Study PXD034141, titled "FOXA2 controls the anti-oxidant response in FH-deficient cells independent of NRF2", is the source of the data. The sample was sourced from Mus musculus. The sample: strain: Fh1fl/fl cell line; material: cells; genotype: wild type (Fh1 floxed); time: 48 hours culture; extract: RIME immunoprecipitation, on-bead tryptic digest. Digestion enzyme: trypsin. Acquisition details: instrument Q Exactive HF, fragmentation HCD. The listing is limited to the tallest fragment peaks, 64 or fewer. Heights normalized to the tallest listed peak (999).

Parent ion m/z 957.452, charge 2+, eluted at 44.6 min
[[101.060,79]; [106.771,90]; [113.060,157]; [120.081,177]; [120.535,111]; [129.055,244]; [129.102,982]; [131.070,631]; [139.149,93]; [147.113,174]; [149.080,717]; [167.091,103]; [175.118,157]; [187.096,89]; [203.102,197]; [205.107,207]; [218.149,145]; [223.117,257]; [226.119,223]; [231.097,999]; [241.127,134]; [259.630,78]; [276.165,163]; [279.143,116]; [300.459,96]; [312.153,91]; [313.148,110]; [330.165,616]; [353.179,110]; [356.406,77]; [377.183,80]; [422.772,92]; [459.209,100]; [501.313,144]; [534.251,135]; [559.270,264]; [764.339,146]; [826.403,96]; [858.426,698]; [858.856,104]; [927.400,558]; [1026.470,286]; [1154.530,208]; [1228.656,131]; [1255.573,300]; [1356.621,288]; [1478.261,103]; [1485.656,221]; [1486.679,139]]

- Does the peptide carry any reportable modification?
  No reportable modification.

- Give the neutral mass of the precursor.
  The neutral mass is 1912.889 Da, from (m/z − 1.00728) × 2.

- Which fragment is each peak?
  175.12 is y1; 203.10 is a2; 231.10 is b2; 276.17 is y2; 312.15 is b3-H2O; 330.17 is b3; 534.25 is y4; 764.34 is y6; 927.40 is y7; 1026.47 is y8; 1154.53 is y9; 1255.57 is y10; 1356.62 is y11; 1485.66 is y12

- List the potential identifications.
  TEVVETTQVYTEEETR
Match confidence: 99%